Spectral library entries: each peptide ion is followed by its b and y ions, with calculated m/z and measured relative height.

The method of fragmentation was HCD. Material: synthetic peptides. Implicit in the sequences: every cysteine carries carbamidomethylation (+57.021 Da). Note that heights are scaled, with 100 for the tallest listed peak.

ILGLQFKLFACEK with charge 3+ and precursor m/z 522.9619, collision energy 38
147.113 27 y_1
227.175 22 b_2
284.197 19 b_3
384.191 1 y_6(2+)
436.186 58 y_3
448.239 5 y_7(2+)
507.223 64 y_4
521.773 6 y_8(2+)
585.802 6 y_9(2+)
642.344 12 y_10(2+)
646.365 2 b_11(2+)
654.292 86 y_5
670.855 39 y_11(2+)
672.408 2 b_6
727.397 23 y_12(2+)
767.376 100 y_6
800.503 7 b_7
895.471 61 y_7
1042.539 72 y_8
1170.598 11 y_9

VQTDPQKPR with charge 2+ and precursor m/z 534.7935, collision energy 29
228.134 58 b_2
272.172 17 y_2
313.193 14 y_5(2+)
329.182 8 b_3
400.267 4 y_3
421.230 19 y_7(2+)
444.209 12 b_4
485.259 24 y_8(2+)
625.378 100 y_5
740.405 14 y_6
841.453 87 y_7

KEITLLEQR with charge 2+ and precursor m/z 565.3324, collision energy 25
303.178 40 y_2
371.229 20 b_3
545.304 40 y_4
658.388 20 y_5
759.436 80 y_6
872.520 100 y_7
1001.563 100 y_8

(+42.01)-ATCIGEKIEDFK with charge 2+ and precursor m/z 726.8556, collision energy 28
147.113 21 y_1
215.103 6 b_2
294.181 100 y_2
375.133 21 b_3
409.208 11 y_3
488.217 9 b_4
538.251 12 y_4
539.793 11 y_9(2+)
545.239 10 b_5
619.808 18 y_10(2+)
651.335 9 y_5
670.332 39 y_11(2+)
779.430 14 y_6
908.472 5 y_7
915.460 12 b_8
965.494 77 y_8
1044.503 9 b_9
1078.578 24 y_9
1159.530 51 b_10
1238.609 10 y_10

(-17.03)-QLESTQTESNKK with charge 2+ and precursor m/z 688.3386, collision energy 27
147.113 29 y_1
225.123 40 b_2
275.208 16 y_2
354.166 71 b_3
389.251 14 y_3
417.719 6 y_7(2+)
441.198 22 b_4
468.243 33 y_8(2+)
476.283 51 y_4
511.759 100 y_9(2+)
542.246 9 b_5
576.281 40 y_10(2+)
605.325 33 y_5
632.823 2 y_11(2+)
706.373 73 y_6
771.352 10 b_7
834.432 35 y_7
935.479 25 y_8
1022.511 20 y_9
1151.554 3 y_10